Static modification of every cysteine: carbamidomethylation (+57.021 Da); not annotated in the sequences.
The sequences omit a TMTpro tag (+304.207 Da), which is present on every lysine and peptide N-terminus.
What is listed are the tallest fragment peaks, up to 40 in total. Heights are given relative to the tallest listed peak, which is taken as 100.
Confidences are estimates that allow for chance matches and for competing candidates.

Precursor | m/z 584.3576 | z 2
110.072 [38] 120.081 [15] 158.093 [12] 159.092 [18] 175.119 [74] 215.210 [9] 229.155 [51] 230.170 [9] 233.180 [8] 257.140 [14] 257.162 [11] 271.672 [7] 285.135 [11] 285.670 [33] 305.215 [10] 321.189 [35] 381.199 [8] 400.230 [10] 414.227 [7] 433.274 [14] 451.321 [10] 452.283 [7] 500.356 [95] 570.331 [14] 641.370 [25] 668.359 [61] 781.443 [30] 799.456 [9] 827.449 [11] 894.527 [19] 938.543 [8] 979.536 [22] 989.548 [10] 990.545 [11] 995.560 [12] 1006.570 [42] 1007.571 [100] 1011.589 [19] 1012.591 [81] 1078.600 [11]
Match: FTDILVR
How sure: firm
Modified residues: only the fixed ones; Molecular formula: C48[13C]7H91N11[15N]2O14; Backbone bonds with an ion: 5 of 6; Protein match: ATP-dependent RNA helicase DHX15 (DHX15, O43143); Location: 146-152
Fragment annotation: 120.081: Imm-F; 158.093: y1-NH3; 175.119: y1; 257.162: y2-NH3; 305.215: whole tag; 452.283: b1; 500.356: y4; 668.359: b3; 781.443: b4; 894.527: b5

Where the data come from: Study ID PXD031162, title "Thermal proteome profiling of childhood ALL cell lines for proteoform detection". The sample under study is from Homo sapiens. Sample details: material: cells; health: childhood B cell precursor acute lymphoblastic leukemia; extract: soluble protein after heat treatment; fraction: 55. Digest: trypsin. Instrument: Q Exactive HF, HCD.